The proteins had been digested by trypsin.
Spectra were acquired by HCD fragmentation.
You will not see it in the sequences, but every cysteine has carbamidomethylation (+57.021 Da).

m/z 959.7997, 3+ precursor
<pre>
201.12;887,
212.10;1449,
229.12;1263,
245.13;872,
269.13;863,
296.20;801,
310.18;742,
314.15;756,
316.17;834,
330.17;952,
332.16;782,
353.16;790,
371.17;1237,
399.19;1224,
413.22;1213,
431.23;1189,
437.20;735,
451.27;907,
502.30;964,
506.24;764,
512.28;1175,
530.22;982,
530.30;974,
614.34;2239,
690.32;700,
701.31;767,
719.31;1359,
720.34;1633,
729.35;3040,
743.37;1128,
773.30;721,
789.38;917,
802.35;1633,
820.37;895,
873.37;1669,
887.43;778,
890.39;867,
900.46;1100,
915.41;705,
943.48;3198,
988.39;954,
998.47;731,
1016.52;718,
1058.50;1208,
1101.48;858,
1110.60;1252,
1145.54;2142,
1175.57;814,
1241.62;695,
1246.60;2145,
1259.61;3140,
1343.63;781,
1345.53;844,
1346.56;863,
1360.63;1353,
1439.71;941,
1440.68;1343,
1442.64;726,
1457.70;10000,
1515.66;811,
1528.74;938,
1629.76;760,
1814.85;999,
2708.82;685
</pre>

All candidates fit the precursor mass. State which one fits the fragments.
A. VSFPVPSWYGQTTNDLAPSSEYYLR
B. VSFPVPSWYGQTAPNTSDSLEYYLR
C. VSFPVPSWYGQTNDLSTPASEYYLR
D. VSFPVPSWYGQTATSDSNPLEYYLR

Choice B (VSFPVPSWYGQTAPNTSDSLEYYLR).

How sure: firm, 99%
Peak assignments:
ion	m/z
internal-SL	201.12
internal-PN	212.10
internal-FP	245.13
internal-SFP-18	314.15
b3-18	316.17
internal-SFP	332.16
internal-PSW-18	353.16
internal-PSW	371.17
b4-18	413.22
b4	431.23
y3	451.27
a5	502.30
b5-18	512.28
b5	530.30
y4	614.34
internal-PSWYGQ	719.31
y12-18(2+)	720.34
y12(2+)	729.35
y5	743.37
b8	900.46
y7	943.48
y8	1058.50
y9	1145.54
y10	1246.60
y11-17	1343.63
y11	1360.63
y12-17	1440.68
y12	1457.70
y13	1528.74
y14	1629.76
y16	1814.85